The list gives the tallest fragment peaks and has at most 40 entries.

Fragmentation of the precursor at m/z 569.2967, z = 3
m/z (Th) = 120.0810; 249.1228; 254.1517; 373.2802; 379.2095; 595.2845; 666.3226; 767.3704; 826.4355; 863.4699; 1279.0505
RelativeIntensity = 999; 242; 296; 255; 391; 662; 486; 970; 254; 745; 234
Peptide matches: {"QGDIIELGITATDFGR": "fairly high, 90%"}
PTMs: none
Calculated monoisotopic mass: 1704.8683 Da
Precursor mass error: +0.0 ppm
Bond coverage: 5 of 15
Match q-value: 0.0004
Annotated peaks:
| m/z | ion |
|---|---|
| 120.0810 | F immonium |
| 767.3704 | y7 |
| 595.2845 | y5 |
| 666.3226 | y6 |
| 379.2095 | y3 |
| 826.4355 | b8 |

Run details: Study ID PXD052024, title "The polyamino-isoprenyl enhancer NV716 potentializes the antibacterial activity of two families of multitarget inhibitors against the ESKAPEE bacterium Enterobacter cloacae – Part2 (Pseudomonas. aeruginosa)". The sample material stems from Pseudomonas aeruginosa BWHPSA046. The sample: strain: PAO1; material: total cell lysate; extract: streptavidin enrichment of desthiobiotin-clicked proteins. Cleaved with trypsin. Spectrometer: Q Exactive Plus. Where isotope peaks gave a fragment's charge, it was converted to its singly charged m/z.